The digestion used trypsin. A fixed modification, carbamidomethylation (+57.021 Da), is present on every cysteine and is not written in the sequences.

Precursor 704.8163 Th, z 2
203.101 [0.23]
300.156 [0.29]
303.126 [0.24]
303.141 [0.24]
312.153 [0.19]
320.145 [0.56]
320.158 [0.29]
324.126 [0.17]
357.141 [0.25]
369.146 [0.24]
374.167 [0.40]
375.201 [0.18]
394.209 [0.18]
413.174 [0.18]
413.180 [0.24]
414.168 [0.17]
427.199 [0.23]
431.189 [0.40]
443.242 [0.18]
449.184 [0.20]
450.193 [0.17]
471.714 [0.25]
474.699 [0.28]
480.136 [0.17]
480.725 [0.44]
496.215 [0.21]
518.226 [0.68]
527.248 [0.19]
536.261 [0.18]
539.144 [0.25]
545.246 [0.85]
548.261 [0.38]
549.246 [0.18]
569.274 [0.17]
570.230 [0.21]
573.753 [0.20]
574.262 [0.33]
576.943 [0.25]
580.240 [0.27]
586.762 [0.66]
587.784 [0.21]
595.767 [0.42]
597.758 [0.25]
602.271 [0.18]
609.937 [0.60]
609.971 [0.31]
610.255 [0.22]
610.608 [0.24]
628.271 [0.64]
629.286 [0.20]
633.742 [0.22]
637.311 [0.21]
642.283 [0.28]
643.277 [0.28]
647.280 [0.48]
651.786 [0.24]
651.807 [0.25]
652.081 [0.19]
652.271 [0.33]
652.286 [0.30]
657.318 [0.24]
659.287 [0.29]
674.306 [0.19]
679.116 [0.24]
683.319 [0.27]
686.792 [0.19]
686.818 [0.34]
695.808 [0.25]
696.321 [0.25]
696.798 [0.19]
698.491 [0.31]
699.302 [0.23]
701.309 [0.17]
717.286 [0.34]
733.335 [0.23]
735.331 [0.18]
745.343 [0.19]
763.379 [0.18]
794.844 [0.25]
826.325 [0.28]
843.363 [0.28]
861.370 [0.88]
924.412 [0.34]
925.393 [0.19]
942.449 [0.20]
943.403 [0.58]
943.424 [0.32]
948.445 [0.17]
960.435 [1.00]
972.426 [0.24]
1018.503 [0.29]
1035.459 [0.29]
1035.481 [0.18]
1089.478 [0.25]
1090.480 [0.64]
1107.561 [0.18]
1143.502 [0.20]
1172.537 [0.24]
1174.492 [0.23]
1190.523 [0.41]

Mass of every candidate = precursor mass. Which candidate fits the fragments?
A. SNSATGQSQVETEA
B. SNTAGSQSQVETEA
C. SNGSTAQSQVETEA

Option B: SNTAGSQSQVETEA. In terms of matched b and y ions, the counts are 9 for A, 12 for B and 8 for C.

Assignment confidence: high, 99%
Peak annotations: 303.126: b3, 320.145: y3, 357.141: b4-NH3, 374.167: b4, 413.180: b5-H2O, 414.168: b5-NH3, 431.189: b5, 449.184: y4, 518.226: b6, 548.261: y5, 628.271: b7-H2O, 659.287: y6-NH3, 695.808: precursor-H2O(2+), 745.343: y7-H2O, 843.363: b9-H2O, 861.370: b9, 943.403: b10-NH3, 960.435: b10, 1035.459: y10, 1089.478: b11, 1190.523: b12